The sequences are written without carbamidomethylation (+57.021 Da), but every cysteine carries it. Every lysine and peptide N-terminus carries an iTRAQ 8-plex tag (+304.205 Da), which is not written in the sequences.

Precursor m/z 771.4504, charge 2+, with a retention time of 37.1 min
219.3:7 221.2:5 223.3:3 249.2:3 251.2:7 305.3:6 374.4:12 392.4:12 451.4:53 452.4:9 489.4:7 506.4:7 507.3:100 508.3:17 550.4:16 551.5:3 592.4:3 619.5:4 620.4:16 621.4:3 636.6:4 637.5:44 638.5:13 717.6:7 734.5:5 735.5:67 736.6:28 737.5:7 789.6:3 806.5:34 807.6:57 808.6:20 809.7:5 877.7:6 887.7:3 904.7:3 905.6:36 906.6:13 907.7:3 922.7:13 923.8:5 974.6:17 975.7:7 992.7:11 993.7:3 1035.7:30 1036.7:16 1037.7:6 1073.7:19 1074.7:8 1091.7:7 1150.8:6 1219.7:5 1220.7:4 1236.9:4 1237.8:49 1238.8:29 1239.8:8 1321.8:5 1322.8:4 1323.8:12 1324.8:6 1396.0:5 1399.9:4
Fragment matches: 451.4 y1; 550.4 y2; 637.5 y3; 736.6 y4; 807.6 y5; 922.7 y6; 1035.7 y7; 1150.8 y8; 392.4 b1; 507.3 b2; 620.4 b3; 735.5 b4; 806.5 b5; 905.6 b6; 992.7 b7; 1091.7 b8; 619.5 y3-H2O; 789.6 y5-H2O; 904.7 y6-H2O; 489.4 b2-H2O; 717.6 b4-H2O; 887.7 b6-H2O; 974.6 b7-H2O; 1073.7 b8-H2O; 592.4 a3; 452.4 y1 isotope; 508.3 b2 isotope; 551.5 y2 isotope; 621.4 b3 isotope; 638.5 y3 isotope; 737.5 y4 isotope; 808.6 y5 isotope; 906.6 b6 isotope; 923.8 y6 isotope; 975.7 b7-H2O isotope; 993.7 b7 isotope; 1036.7 y7 isotope
Sequence: SDLDAVSVK
Match confidence: 99%
Modifications: only the fixed ones | Calculated monoisotopic mass: 1540.8922 Da | Precursor mass error: -3.9 ppm | Matched intensity: 76% | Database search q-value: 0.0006 | Order taken from the database: none

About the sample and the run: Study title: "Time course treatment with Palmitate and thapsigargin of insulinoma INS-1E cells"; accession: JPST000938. The sample was prepared from Rattus rattus. The sample: material: INS-1E insulinoma cells; strain: INS-1E. The protease used was trypsin. Note that the data were acquired on LTQ Orbitrap Velos with CID fragmentation. Expect fragment mass errors of up to 0.5 m/z.